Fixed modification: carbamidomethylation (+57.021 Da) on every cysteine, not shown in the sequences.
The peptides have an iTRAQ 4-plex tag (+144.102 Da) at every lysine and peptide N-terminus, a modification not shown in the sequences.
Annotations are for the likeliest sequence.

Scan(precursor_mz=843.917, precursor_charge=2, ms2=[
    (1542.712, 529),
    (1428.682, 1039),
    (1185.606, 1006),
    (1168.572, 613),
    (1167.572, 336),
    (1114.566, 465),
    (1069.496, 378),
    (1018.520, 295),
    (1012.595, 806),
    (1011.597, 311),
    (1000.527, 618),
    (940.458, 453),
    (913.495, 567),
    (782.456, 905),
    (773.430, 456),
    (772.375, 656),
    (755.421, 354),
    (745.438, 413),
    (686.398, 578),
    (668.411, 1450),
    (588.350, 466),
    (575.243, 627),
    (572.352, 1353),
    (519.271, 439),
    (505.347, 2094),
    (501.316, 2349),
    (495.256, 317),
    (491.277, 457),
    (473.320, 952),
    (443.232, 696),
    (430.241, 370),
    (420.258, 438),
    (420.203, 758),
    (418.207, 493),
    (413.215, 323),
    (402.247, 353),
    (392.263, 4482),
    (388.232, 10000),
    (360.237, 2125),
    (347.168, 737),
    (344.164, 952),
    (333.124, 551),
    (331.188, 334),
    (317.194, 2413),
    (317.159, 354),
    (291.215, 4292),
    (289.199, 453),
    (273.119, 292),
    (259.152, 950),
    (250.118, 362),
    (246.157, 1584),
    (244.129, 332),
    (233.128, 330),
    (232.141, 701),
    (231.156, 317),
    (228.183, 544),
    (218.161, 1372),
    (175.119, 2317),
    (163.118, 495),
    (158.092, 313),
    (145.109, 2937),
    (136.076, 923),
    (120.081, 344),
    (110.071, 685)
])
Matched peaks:
145.109 → tag ion
175.119 → y1
1428.682 → y12
259.152 → b1
136.076 → Y immonium
232.141 → y2
1168.572 → y10
491.277 → a3
940.458 → y8
519.271 → b3
1069.496 → y9
430.241 → y4
120.081 → F immonium
413.215 → y4-NH3
231.156 → a1
158.092 → y1-NH3
Best match: NPYVEAEYFPTGR - 0.99
Molecular formula: C75[13C]3H111N18[15N]O23 | Theoretical neutral mass: 1685.8171 Da | Explained intensity: 19% | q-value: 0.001 | Protein match: Phospholipid phosphatase 5 (Plpp5, Q3UMZ3) | Protein positions: 43-55 | Protein's organism: Mus musculus | Neutral mass: 1685.819 Da

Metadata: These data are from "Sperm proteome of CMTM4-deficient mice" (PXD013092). Sample origin: Mus musculus. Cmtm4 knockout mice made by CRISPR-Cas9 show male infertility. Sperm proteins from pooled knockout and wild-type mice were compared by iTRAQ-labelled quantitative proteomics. Sample details: material: sperm; itraq mix: Cmtm4 knockout and wild type. Digested with trypsin. For these measurements the instrument was Q Exactive.